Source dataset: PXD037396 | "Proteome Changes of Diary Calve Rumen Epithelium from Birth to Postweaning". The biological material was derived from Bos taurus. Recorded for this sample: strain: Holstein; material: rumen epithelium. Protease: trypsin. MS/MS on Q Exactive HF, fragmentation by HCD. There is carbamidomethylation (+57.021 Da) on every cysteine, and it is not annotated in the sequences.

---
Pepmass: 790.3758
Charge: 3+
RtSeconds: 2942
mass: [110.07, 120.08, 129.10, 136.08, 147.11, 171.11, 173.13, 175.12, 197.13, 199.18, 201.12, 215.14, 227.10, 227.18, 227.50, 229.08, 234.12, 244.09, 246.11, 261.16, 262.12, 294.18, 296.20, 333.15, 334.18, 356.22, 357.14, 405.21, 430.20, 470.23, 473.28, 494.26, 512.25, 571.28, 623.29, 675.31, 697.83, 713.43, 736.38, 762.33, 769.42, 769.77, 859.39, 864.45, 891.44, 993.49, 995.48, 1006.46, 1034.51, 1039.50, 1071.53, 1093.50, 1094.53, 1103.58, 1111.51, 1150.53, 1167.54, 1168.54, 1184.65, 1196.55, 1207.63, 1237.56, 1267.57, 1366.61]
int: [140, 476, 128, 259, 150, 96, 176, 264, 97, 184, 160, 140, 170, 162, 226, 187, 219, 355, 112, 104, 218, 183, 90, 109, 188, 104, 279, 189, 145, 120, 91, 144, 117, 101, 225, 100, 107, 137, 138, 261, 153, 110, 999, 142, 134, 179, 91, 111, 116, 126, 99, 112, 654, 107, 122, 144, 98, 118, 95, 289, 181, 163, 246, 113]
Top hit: NFASVQGVSLESGSFPSYSSYR
Confidence: high
Mods: none
Molecular formula: C105H153N27O36
Theoretical neutral mass: 2368.0972 Da
Matched intensity: 35%
Neutral mass: 2368.106 Da
Residues whose order the peaks leave open: N1-F2, S4-L10, S19-Y21
Ions assigned: 175.12 [y1] | 512.25 [y4] | 675.31 [y5] | 762.33 [y6] | 859.39 [y7] | 430.20 [y7^2] | 1006.46 [y8] | 1093.50 [y9] | 1150.53 [y10] | 1237.56 [y11] | 1366.61 [y12] | 262.12 [b2] | 333.15 [b3] | 234.12 [a2] | 405.21 [int FASV] | 120.08 [imm. F] | 136.08 [imm. Y]